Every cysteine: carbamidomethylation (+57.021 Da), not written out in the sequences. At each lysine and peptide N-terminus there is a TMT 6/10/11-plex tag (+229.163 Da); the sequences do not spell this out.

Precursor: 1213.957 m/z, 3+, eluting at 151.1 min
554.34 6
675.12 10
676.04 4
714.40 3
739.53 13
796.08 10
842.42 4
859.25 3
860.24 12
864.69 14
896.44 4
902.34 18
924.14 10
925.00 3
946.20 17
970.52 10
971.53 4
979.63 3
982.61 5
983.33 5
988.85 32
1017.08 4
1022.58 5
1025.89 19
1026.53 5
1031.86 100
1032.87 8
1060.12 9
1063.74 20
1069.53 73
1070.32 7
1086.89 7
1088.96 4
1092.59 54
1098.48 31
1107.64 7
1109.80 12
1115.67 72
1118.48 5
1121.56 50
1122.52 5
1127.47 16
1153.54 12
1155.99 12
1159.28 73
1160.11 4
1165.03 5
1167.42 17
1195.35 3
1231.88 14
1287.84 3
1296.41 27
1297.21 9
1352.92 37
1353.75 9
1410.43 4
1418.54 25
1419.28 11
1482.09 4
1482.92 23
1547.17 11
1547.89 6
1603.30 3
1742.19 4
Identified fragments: [(714.40, "b4"), (842.42, "b5 +Q"), (970.52, "b6 +Q"), (1107.64, "b7 +H"), (554.34, "b7(2+)"), (675.12, "b9(2+) +LQ"), (739.53, "b10(2+) +E"), (796.08, "b11(2+) +L"), (860.24, "b12(2+) +Q"), (924.14, "b13(2+) +Q"), (1167.42, "b15(2+) +EK"), (1231.88, "b16(2+) +E"), (1296.41, "b17(2+) +E"), (864.69, "b17(3+)"), (1352.92, "b18(2+) +L"), (902.34, "b18(3+)"), (1418.54, "b19(2+) +M"), (946.20, "b19(3+)"), (1547.17, "b21(2+) +QE"), (1031.86, "b21(3+)"), (1603.30, "b22(2+) +L"), (1069.53, "b22(3+)"), (1098.48, "b23(3+) +S"), (1127.47, "b24(3+) +S"), (979.63, "b14-H2O(2+)"), (988.85, "b14(2+) or b20(3+)"), (971.53, "b6 iso1")]
Assignment: LEQNQQHLQELQQEKEELMQELSSLE (very strong, 99%)
Mods: only the fixed ones | Elemental formula: C149[13C]8H257N39[15N]2O55S | Share of listed intensity explained: 52% | Bonds covered: 18 of 25 | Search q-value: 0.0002 | Protein match: Lys-63-specific deubiquitinase BRCC36 (BRCC3, P46736) | Taxon: Homo sapiens | Stretches of unproven order: L1-N4, L8-Q9, E14-K15, Q20-E21, L25-E26

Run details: The material is from Homo sapiens. Sample conditions: fraction: 2. Proteolytic enzyme: trypsin. Instrument used: Orbitrap Fusion Lumos. Fragmentation used: CID. Low-resolution MS/MS; allow 0.5 m/z on fragment masses.